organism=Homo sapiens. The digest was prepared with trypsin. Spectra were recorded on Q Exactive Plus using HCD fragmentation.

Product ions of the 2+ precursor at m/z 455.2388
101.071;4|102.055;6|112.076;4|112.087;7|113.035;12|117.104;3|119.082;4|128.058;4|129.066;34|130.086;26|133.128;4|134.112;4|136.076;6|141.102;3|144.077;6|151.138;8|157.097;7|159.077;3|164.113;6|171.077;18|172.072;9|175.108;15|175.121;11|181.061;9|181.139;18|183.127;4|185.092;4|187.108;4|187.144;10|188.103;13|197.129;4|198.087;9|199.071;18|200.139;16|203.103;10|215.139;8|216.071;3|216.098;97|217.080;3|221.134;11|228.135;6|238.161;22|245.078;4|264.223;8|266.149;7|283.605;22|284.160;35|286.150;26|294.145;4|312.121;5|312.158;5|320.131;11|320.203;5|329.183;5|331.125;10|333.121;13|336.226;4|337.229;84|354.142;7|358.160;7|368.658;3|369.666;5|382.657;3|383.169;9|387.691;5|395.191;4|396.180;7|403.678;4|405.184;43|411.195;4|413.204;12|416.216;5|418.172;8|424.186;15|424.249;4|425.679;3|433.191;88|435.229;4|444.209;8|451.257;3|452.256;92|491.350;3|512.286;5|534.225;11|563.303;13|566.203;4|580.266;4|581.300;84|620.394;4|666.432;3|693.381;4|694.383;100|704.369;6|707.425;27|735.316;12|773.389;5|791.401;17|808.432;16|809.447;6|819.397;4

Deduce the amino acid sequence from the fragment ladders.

The precursor at m/z 455.2388, charge 2+, has a neutral mass of 908.463 Da.

y ions in order from the C-terminus, measured from water plus a proton (19.018):
y1 181.139: +162.121 = R(+6.02)
y2 238.161: +57.022 = G
y3 337.229: +99.068 = V
y4 452.256: +115.027 = D
y5 581.300: +129.044 = E
y6 694.383: +113.083 = L/I
y7 808.432: +114.049 = N
Remainder from the last y ion to MH+: 101.04 = T

b-ion ladder, read starting at the N-terminus, from a single proton (1.007):
b2 216.098: +215.091 = possibly N + T, or Q + S
b3 329.183: +113.085 = L/I

The peptide TNLEDVGR[Label:13C(6)] is the match, with a theoretical mass of 908.466 Da. Telling L from I takes more than these masses.

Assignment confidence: 0.99
Peaks accounted for: y6 at 694.383 | b2 at 216.098 | y4 at 452.256 | y3 at 337.229 | y5 at 581.300 | y2 at 238.161 | b2-NH3 at 199.071 | y1 at 181.139 | y7-NH3 at 791.401 | int. NL-CO at 200.139 | y7 at 808.432 | a2 at 188.103 | y2-NH3 at 221.134 | b2-H2O at 198.087 | int. VG at 157.097 | int. LED at 358.160 | imm E at 102.055 | y1-NH3 at 164.113 | int. NL at 228.135 | b3 at 329.183 | y3-NH3 at 320.203 | b3-NH3 at 312.158 | y4-NH3 at 435.229 | int. ED at 245.078 | int. ED-CO at 217.080